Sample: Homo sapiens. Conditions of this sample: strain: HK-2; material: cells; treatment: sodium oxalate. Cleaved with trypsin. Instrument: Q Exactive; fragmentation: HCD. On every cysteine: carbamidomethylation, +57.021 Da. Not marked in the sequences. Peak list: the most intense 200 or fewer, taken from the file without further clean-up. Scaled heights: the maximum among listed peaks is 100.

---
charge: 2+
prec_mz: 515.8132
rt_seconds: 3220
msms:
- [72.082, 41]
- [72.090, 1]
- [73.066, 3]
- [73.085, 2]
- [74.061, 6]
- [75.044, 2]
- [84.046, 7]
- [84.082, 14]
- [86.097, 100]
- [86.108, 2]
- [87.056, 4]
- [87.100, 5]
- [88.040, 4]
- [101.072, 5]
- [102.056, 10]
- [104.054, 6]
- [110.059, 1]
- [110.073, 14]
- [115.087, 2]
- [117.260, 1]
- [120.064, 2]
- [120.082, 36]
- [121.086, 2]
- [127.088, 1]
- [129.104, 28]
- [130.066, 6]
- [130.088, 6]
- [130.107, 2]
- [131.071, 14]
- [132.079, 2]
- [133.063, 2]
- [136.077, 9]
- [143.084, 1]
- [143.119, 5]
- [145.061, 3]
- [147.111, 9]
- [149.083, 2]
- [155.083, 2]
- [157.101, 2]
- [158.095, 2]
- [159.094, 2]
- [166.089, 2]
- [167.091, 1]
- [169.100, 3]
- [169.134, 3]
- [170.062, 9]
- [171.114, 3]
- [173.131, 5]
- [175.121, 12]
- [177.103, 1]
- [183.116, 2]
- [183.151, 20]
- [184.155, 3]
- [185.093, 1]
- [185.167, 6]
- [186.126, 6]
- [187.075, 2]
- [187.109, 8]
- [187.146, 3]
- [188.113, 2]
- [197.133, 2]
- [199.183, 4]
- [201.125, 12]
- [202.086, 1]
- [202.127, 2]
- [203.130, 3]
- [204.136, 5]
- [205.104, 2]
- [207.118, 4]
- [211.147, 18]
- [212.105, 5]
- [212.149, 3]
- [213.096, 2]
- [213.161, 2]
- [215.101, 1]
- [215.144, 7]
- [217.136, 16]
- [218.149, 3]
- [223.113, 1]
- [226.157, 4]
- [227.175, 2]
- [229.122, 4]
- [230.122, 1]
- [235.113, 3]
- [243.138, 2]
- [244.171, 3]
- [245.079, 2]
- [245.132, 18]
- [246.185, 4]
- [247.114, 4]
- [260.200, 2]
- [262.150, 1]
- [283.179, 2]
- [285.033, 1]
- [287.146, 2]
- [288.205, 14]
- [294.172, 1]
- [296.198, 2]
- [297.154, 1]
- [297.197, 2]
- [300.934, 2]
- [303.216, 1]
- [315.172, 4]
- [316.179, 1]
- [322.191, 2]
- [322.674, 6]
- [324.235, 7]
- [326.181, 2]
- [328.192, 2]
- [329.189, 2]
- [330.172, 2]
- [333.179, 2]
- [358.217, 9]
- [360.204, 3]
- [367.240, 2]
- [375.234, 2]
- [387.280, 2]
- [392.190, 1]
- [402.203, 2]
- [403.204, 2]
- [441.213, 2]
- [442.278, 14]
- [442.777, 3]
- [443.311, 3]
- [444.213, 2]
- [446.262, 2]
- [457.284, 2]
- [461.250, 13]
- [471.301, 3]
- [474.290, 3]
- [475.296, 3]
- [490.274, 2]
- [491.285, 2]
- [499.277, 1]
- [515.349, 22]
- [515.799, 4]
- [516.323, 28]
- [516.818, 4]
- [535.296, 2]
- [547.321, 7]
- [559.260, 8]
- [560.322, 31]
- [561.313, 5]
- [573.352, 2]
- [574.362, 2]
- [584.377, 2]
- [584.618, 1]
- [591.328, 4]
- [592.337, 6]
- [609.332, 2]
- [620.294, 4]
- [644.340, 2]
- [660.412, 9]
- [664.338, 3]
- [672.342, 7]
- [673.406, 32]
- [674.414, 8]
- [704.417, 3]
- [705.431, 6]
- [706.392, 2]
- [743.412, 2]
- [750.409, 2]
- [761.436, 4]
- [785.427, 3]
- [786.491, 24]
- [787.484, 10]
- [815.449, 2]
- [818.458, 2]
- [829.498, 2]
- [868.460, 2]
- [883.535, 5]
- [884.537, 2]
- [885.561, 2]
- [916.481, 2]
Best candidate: FPLIVTGQR
Confidence: 95%
Other possibilities: PFLLVASQR (5%)
More than one sequence is compatible with the scan.
Elemental formula: C48H79N13O12
Intensity explained: 47%
From protein: Mitochondrial inner membrane protein OXA1L (OXA1L, Q15070)
Residues: 156-164
Organism: Homo sapiens
Residues the ladder does not order: G7-Q8
Fragment assignments for the first candidate:
72.082,V immonium
73.085,V immonium iso1
74.061,T immonium
84.046,Q-NH3 immonium
86.097,L/I immonium
87.100,L/I immonium iso1
101.072,Q immonium
120.082,F immonium
121.086,F immonium iso1
158.095,y1-NH3
173.131,int(VT-CO)
175.121,y1
183.116,int(VT-H2O)
183.151,int(PL-CO)
184.155,int(PL-CO) iso1
185.167,int(IV-CO)
201.125,int(VT)
202.127,int(VT) iso1
211.147,int(PL)
212.149,int(PL) iso1
213.161,int(IV)
217.136,a2
245.132,b2
358.217,b3
360.204,y3
442.278,y8++
442.777,y8++ iso1
461.250,y4
471.301,b4
560.322,y5
673.406,y6
674.414,y6 iso1
786.491,y7
883.535,y8
884.537,y8 iso1